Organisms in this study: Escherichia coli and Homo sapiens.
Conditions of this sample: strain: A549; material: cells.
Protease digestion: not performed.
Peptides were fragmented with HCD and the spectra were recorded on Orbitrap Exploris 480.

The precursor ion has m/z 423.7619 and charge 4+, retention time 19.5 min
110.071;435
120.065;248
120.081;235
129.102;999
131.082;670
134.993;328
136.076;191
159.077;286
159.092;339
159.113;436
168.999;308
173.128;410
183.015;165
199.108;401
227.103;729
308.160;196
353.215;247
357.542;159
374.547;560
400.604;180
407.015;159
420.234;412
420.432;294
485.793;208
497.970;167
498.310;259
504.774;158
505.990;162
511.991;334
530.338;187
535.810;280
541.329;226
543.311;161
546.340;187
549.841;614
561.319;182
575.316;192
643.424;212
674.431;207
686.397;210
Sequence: SASVKKPHTLLQRVK
Estimated confidence: fairly high, 90%
Modifications: none
Calculated monoisotopic mass: 1691.0206 Da
Precursor mass error: -1.3 ppm
Share of listed intensity explained: 29%
Bond coverage: 5 of 14
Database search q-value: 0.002
Protein match: GMP synthase [glutamine-hydrolyzing] (GMPS, P49915)
Residues the ladder does not order: S1-A2, S3-V4, P7-L10, Q12-K15
Peak assignments: 530.34 [y4] | 643.42 [y5] | 546.34 [y9^2] | 674.43 [y11^2] | 511.99 [y13^3] | 159.08 [b2] | 129.10 [y1-H2O] | 131.08 [a2] | 110.07 [imm(H)]